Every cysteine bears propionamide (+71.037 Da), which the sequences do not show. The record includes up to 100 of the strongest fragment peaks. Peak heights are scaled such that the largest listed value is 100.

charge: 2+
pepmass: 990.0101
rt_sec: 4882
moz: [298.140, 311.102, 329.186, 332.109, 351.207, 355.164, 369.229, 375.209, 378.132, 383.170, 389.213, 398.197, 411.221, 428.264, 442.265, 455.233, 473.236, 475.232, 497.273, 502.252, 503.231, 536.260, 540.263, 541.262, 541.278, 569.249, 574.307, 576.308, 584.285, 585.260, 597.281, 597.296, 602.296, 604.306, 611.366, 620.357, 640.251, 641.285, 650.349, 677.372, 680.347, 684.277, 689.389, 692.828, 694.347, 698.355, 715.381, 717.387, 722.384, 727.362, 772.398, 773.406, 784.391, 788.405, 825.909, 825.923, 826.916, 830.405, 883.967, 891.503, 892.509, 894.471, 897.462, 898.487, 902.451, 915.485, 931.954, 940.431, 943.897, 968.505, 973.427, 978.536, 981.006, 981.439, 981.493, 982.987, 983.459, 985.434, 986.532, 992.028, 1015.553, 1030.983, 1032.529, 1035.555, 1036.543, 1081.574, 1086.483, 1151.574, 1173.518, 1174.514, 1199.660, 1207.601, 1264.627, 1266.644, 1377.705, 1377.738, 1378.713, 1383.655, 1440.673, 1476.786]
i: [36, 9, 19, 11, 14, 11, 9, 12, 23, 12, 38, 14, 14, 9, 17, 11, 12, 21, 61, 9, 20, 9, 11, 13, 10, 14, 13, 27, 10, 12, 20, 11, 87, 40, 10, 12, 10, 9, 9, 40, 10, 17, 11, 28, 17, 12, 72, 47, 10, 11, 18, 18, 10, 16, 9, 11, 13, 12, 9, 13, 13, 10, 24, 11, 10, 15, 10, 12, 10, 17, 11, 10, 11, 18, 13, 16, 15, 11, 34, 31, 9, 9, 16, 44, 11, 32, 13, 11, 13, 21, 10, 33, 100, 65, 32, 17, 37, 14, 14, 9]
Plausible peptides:
- TNLCVIGGDGSLTGANLFR, 0.50
- TNLCVIGGDGSLTGANIFR, 0.50
Leucine and isoleucine cannot be told apart here.
What each peak is (best match):
1264.63  y13
602.30  b5
715.38  b6
1035.56  y10
604.31  y12 2+
677.37  y6
1378.71  y14 iso1
1207.60  y12
1377.71  y14
475.23  a4
503.23  b4
329.19  b3
772.40  b7
773.41  b7 iso1
983.46  b10-H2O
981.49  prec-NH3 2+
892.51  y8 iso1
891.50  y8
698.36  b6-NH3
620.36  y5
585.26  b5-NH3
981.01  prec-H2O 2+
825.92  y16 2+
680.35  y14-H2O 2+
584.29  b5-H2O
978.54  y9
1476.79  y15

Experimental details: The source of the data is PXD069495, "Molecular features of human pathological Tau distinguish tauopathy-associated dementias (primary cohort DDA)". This sample is of Homo sapiens origin. The sample: material: cerebral cortex; clinical group: chronic traumatic encephalopathy; extract: sarkosyl-insoluble fraction. Digestion enzyme: trypsin. What were the spectra measured on? timsTOF Pro.